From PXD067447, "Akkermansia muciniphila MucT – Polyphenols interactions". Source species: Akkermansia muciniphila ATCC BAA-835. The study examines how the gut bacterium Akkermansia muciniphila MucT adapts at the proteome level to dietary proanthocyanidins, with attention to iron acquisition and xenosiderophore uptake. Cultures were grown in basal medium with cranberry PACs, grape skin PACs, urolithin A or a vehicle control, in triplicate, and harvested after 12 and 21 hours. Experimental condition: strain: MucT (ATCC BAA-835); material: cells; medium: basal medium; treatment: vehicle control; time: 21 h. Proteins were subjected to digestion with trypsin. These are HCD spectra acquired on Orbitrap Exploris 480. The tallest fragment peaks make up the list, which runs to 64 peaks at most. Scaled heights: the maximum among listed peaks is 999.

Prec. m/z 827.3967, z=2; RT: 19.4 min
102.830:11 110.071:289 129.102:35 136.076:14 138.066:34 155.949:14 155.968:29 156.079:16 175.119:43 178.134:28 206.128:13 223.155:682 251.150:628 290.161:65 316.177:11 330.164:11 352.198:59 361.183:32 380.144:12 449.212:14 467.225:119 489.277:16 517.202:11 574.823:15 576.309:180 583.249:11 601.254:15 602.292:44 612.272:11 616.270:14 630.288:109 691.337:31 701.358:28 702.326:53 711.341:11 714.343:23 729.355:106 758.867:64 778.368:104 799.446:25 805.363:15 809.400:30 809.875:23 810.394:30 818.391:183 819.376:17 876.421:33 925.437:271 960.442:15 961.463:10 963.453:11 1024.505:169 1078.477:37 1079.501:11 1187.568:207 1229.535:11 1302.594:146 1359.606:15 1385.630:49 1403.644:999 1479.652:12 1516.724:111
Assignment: HITDYVFSDSKGER [99%]
Modified residues: none | Chemical formula: C72H108N20O25 | Monoisotopic mass: 1652.7794 Da | Precursor mass error: -0.4 ppm | Cleavages seen: 12 of 13 | Species: Akkermansia muciniphila | Measured neutral mass: 1652.779 Da | Residues the ladder does not order: G12-E13
Fragment annotation: imm(H) 110.071, imm(Y) 136.076, y1 175.119, a2 223.155, b2 251.150, internal ITD 330.164, b3 352.198, y3 361.183, internal TDY 380.144, b4-H2O 449.212, b4 467.225, y4 489.277, y5 576.309, a5 602.292, b5-H2O 612.272, b5 630.288, y6 691.337, a6 701.358, y12(2+) 702.326, b6-H2O 711.341, b6 729.355, y13(2+) 758.867, y7 778.368, parent-H2O(2+) 818.391, b7 876.421, y8 925.437, b8 963.453, y9 1024.505, b9 1078.477, y10 1187.568, y11 1302.594, y12-H2O 1385.630, y12 1403.644, y13 1516.724